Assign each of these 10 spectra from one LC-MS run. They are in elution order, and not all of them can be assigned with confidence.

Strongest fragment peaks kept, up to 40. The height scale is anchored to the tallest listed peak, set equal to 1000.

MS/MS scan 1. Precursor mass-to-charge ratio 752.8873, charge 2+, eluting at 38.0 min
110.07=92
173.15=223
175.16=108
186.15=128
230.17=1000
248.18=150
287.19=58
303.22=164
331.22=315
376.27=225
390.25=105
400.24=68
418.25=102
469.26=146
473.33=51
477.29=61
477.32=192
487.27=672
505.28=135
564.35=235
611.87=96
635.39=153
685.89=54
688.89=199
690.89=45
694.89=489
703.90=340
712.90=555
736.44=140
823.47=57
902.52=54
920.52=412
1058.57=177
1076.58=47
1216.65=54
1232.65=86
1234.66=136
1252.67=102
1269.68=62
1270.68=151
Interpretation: (tmt)-TSS(ph)PSTASTK(tmt) 0.95
Protein: Adenomatous polyposis coli protein (APC, P25054) | Location: 2348-2357 | Order taken from the database: none
Matched peaks:
| m/z | ion |
|---|---|
| 376.27 | y1 |
| 477.32 | y2 |
| 564.35 | y3 |
| 635.39 | y4 |
| 736.44 | y5 |
| 823.47 | y6 |
| 920.52 | y7 |
| 331.22 | b1 |
| 418.25 | b2 |
| 902.52 | y7-H2O |
| 1076.58 | y9-H3PO4 |
| 400.24 | b2-H2O |
| 487.27 | b3-H3PO4 |
| 303.22 | a1 |
| 390.25 | a2 |
| 703.90 | precursor-H3PO4^2 |
| 230.17 | cleaved tag |

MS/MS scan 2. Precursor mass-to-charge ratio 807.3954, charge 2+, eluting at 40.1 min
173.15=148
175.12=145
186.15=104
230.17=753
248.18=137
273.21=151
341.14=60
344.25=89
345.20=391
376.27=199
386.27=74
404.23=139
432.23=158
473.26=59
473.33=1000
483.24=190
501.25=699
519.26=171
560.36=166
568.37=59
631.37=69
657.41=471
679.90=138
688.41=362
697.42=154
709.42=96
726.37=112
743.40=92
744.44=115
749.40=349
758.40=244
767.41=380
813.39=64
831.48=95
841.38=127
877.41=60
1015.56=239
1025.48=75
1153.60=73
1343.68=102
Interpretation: (tmt)-DSS(ph)PSSSPSPK(tmt) 0.80 / (tmt)-DSSPS(ph)SSPSPK(tmt) 0.15
The fragments leave the site open.
Protein: Rab11 family-interacting protein 1 (RAB11FIP1, Q6WKZ4) | Location: 337-347
Matched peaks (best match):
| m/z | ion |
|---|---|
| 376.27 | y1 |
| 473.33 | y2 |
| 560.36 | y3 |
| 657.41 | y4 |
| 744.44 | y5 |
| 831.48 | y6 |
| 1015.56 | y8 |
| 345.20 | b1 |
| 432.23 | b2 |
| 501.25 | b3-H3PO4 |
| 404.23 | a2 |
| 758.40 | precursor-H3PO4^2 |
| 230.17 | cleaved tag |

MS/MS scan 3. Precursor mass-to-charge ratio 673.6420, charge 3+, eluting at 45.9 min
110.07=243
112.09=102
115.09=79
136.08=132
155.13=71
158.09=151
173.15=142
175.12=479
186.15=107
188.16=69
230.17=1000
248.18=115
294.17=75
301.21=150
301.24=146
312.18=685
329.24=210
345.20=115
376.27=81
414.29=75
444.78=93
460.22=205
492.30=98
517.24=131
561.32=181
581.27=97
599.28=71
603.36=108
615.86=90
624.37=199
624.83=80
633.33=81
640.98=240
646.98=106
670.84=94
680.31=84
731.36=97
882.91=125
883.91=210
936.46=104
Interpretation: (tmt)-DDGYSTK(tmt)DSYSS(ph)R 0.45 / (tmt)-DDGYSTK(tmt)DS(ph)YSSR 0.25 / (tmt)-DDGYS(ph)TK(tmt)DSYSSR 0.10 / (tmt)-DDGYSTK(tmt)DSYS(ph)SR 0.10
The fragments leave the site open.
Matched peaks (best match):
| m/z | ion |
|---|---|
| 175.12 | y1 |
| 345.20 | b1 |
| 460.22 | b2 |
| 517.24 | b3 |
| 680.31 | b4 |
| 670.84 | b8^2 |
| 158.09 | y1-NH3 |
| 581.27 | y5-H3PO4 |
| 731.36 | y11-H3PO4^2 |
| 640.98 | precursor-H3PO4^3 |
| 112.09 | immonium R-NH3 |
| 136.08 | immonium Y |
| 230.17 | cleaved tag |

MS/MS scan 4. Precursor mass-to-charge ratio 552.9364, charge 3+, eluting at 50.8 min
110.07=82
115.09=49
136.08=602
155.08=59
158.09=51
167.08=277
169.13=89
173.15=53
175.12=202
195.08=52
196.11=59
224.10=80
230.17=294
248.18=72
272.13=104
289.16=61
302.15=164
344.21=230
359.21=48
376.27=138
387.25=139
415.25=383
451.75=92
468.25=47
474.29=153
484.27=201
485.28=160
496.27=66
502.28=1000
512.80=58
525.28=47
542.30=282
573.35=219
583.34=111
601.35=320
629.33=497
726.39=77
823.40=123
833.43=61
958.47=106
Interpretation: (tmt)-NASVYS(ph)PSGPVNR 0.99
Protein: E3 ubiquitin-protein ligase Topors (TOPORS, Q9NS56) | Location: 189-201 | Order taken from the database: Y5-S6, P10-V11
Matched peaks:
| m/z | ion |
|---|---|
| 175.12 | y1 |
| 289.16 | y2 |
| 485.28 | y4 |
| 542.30 | y5 |
| 629.33 | y6 |
| 726.39 | y7 |
| 344.21 | b1 |
| 415.25 | b2 |
| 502.28 | b3 |
| 601.35 | b4 |
| 158.09 | y1-NH3 |
| 272.13 | y2-NH3 |
| 468.25 | y4-NH3 |
| 525.28 | y5-NH3 |
| 958.47 | y9-H3PO4 |
| 484.27 | b3-H2O |
| 583.34 | b4-H2O |
| 833.43 | b6-H3PO4 |
| 387.25 | a2 |
| 474.29 | a3 |
| 573.35 | a4 |
| 155.08 | int. GP |
| 136.08 | immonium Y |
| 230.17 | cleaved tag |

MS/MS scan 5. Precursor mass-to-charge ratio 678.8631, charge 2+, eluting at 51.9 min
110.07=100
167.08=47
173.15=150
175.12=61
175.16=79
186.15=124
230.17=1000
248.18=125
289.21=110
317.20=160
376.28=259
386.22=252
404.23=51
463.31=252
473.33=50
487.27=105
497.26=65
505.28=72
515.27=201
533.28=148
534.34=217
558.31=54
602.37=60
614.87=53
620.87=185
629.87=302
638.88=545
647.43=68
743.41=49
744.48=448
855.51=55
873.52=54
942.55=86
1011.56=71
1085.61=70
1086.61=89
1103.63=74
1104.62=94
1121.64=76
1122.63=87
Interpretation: (tmt)-T(ph)SDPLASK(tmt) 0.50 / (tmt)-TS(ph)DPLASK(tmt) 0.50
The fragments leave the site open.
Protein: Glutamine and serine-rich protein 1 (QSER1, Q2KHR3) | Location: 1467-1474
Matched peaks (best match):
| m/z | ion |
|---|---|
| 376.28 | y1 |
| 463.31 | y2 |
| 534.34 | y3 |
| 647.43 | y4 |
| 744.48 | y5 |
| 515.27 | b3-H3PO4 |
| 629.87 | precursor-H3PO4^2 |
| 230.17 | cleaved tag |

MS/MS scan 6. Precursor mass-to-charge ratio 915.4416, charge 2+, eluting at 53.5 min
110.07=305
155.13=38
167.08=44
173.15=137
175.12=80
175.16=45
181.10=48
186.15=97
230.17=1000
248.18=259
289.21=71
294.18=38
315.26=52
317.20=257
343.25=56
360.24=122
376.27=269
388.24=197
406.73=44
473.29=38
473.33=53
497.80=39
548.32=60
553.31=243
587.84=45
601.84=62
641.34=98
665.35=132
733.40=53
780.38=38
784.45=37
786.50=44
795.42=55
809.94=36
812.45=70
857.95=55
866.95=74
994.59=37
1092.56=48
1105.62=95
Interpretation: (tmt)-SAPSS(ph)PTLDC(cam)EK(tmt) 0.70 / (tmt)-SAPS(ph)SPTLDC(cam)EK(tmt) 0.20 / (tmt)-SAPSSPT(ph)LDC(cam)EK(tmt) 0.05
The fragments leave the site open.
Protein: Nuclear distribution protein nudE-like 1 (NDEL1, Q9GZM8) | Location: 194-205
Matched peaks (best match):
| m/z | ion |
|---|---|
| 376.27 | y1 |
| 665.35 | y3 |
| 780.38 | y4 |
| 317.20 | b1 |
| 388.24 | b2 |
| 641.34 | b5-H3PO4 |
| 289.21 | a1 |
| 360.24 | a2 |
| 230.17 | cleaved tag |

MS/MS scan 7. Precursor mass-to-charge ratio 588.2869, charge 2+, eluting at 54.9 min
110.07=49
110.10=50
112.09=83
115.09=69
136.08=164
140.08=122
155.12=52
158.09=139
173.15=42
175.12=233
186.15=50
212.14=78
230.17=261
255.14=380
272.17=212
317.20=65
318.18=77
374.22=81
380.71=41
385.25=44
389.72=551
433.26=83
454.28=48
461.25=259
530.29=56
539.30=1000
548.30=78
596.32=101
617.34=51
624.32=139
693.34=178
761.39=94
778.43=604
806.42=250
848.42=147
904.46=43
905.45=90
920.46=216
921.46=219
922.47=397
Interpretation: (tmt)-SGSYS(ph)LPR 0.99
Protein: Specifically androgen-regulated gene protein (SARG, Q9BW04) | Location: 129-136 | Order taken from the database: none
Matched peaks:
| m/z | ion |
|---|---|
| 175.12 | y1 |
| 272.17 | y2 |
| 385.25 | y3 |
| 317.20 | b1 |
| 374.22 | b2 |
| 461.25 | b3 |
| 624.32 | b4 |
| 158.09 | y1-NH3 |
| 255.14 | y2-NH3 |
| 454.28 | y4-H3PO4 |
| 617.34 | y5-H3PO4 |
| 761.39 | y7-H3PO4 |
| 693.34 | b5-H3PO4 |
| 806.42 | b6-H3PO4 |
| 433.26 | a3 |
| 596.32 | a4 |
| 539.30 | precursor-H3PO4^2 |
| 112.09 | immonium R-NH3 |
| 136.08 | immonium Y |
| 230.17 | cleaved tag |

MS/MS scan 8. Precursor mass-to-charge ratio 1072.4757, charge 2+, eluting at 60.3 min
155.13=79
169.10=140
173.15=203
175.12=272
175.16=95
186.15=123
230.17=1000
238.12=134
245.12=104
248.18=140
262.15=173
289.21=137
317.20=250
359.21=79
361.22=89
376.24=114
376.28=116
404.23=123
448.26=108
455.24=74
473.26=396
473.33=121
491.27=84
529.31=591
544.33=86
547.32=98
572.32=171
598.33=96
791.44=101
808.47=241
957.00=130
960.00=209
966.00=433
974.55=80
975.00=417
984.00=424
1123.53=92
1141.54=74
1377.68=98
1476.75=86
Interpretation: (tmt)-SSSVGS(ph)SSSYPIS(ph)PAVSR 0.45 / (tmt)-SSS(ph)VGSSSSYPIS(ph)PAVSR 0.20 / (tmt)-SSSVGSS(ph)SSYPIS(ph)PAVSR 0.15 / (tmt)-SSSVGSSS(ph)SYPIS(ph)PAVSR 0.10
The fragments leave the site open.
Protein: Plectin (PLEC, Q15149) | Location: 4384-4401
Matched peaks (best match):
| m/z | ion |
|---|---|
| 175.12 | y1 |
| 262.15 | y2 |
| 361.22 | y3 |
| 529.31 | y5 |
| 317.20 | b1 |
| 404.23 | b2 |
| 491.27 | b3 |
| 245.12 | y2-NH3 |
| 598.33 | y6-H3PO4 |
| 808.47 | y8-H3PO4 |
| 473.26 | b3-H2O |
| 572.32 | b4-H2O |
| 289.21 | a1 |
| 376.24 | a2 |
| 230.17 | cleaved tag |

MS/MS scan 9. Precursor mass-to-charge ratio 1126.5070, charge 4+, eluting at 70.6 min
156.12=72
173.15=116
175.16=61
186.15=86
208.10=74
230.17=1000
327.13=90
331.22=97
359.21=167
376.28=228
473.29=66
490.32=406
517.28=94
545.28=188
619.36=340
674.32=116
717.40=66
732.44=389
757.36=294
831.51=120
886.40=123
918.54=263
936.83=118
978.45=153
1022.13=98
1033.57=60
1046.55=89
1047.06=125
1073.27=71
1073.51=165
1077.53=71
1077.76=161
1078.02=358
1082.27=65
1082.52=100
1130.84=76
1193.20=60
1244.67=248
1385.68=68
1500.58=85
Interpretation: (tmt)-EGEET(ph)EGS(ph)EEDDK(tmt)ENDK(tmt)TEEMPNDSVLENK(tmt) 0.70 / (tmt)-EGEET(ph)EGSEEDDK(tmt)ENDK(tmt)T(ph)EEMPNDSVLENK(tmt) 0.10 / (tmt)-EGEETEGS(ph)EEDDK(tmt)ENDK(tmt)T(ph)EEMPNDSVLENK(tmt) 0.05
The fragments leave the site open.
Protein: Nuclear autoantigenic sperm protein (NASP, P49321) | Location: 473-502
Matched peaks (best match):
| m/z | ion |
|---|---|
| 376.28 | y1 |
| 490.32 | y2 |
| 619.36 | y3 |
| 732.44 | y4 |
| 831.51 | y5 |
| 918.54 | y6 |
| 1033.57 | y7 |
| 1244.67 | y9 |
| 1046.55 | y14^2 |
| 359.21 | b1 |
| 545.28 | b3 |
| 674.32 | b4 |
| 473.29 | y2-NH3 |
| 757.36 | b5-H3PO4 |
| 886.40 | b6-H3PO4 |
| 331.22 | a1 |
| 327.13 | int. PND |
| 717.40 | int. K(tmt)TEE |
| 230.17 | cleaved tag |
| 1047.06 | y14^2 13C |

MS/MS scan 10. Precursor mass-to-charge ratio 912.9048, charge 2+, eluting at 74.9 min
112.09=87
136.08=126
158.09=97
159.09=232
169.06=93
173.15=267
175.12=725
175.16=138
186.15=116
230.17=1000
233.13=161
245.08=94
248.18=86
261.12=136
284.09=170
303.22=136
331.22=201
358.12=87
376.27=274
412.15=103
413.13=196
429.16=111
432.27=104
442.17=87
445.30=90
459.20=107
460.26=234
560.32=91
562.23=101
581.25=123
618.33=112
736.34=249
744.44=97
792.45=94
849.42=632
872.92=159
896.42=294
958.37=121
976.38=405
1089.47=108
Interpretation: (tmt)-TEGTY(ph)DLPYWDR 0.99
Protein: Discoidin, CUB and LCCL domain-containing protein 2 (DCBLD2, Q96PD2) | Location: 561-572 | Order taken from the database: G3-T4, Y5-D6, P8-D11
Matched peaks:
| m/z | ion |
|---|---|
| 175.12 | y1 |
| 736.34 | y5 |
| 849.42 | y6 |
| 331.22 | b1 |
| 460.26 | b2 |
| 618.33 | b4 |
| 976.38 | b6 |
| 1089.47 | b7 |
| 158.09 | y1-NH3 |
| 459.20 | y3-NH3 |
| 958.37 | b6-H2O |
| 303.22 | a1 |
| 432.27 | a2 |
| 233.13 | int. PY-CO |
| 261.12 | int. PY |
| 562.23 | int. PYWD |
| 112.09 | immonium R-NH3 |
| 136.08 | immonium Y |
| 159.09 | immonium W |
| 230.17 | cleaved tag |

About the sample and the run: The origin of the sample is Homo sapiens. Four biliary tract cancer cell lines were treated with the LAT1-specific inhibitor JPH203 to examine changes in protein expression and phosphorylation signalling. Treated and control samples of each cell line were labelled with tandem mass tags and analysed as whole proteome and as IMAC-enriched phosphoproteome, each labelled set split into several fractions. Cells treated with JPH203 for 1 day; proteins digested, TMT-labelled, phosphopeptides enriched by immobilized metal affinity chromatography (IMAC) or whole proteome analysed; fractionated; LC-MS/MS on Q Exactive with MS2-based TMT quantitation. Recorded for this sample: strain: HuCCT1; material: biliary tract cancer cells; extract: IMAC phosphopeptide enrichment. The digestion used trypsin. What were the spectra measured on? Q Exactive.